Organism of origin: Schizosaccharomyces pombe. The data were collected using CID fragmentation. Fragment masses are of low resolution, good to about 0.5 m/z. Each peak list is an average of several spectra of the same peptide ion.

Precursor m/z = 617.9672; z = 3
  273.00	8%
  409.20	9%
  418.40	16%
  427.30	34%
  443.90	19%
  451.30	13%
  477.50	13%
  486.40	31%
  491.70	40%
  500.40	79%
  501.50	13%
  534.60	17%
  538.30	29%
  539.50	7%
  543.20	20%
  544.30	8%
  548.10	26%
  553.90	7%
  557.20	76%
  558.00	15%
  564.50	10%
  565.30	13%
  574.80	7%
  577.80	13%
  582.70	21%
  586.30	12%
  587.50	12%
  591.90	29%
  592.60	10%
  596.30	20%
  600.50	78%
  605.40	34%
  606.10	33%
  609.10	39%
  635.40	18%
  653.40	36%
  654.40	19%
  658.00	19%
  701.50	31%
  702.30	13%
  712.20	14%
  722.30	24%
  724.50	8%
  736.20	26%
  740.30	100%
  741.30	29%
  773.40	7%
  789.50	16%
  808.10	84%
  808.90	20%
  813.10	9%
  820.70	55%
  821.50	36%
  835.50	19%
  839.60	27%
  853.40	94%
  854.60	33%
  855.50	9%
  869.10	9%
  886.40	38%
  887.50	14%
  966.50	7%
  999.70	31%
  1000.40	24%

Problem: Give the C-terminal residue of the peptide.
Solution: R, that is, arginine.

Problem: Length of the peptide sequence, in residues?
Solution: 16 residues.

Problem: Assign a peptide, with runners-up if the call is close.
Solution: GFDHTTNLILSDSFER
Estimated confidence: very high, 99%

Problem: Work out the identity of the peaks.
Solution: {"740.30": "y6", "853.40": "y7", "500.40": "b9^2+", "600.50": "b11^2+", "557.20": "b10^2+", "886.40": "b8", "653.40": "y5", "427.30": "y7^2+", "854.60": "y7 M+1", "701.50": "b13^2+", "538.30": "y4", "741.30": "y6 M+1", "839.60": "b15^2+", "722.30": "y6-H2O", "654.40": "y5 M+1", "658.00": "b12^2+", "443.90": "b8^2+", "887.50": "b8 M+1", "451.30": "y3", "773.40": "b7", "966.50": "y8"}

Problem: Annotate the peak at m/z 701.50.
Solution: m/z 701.50: b13^2+, the first 13 residues (GFDHTTNLILSDS), charge 2+.

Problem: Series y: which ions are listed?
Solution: y3, y4, y5, y6, y7 and y8.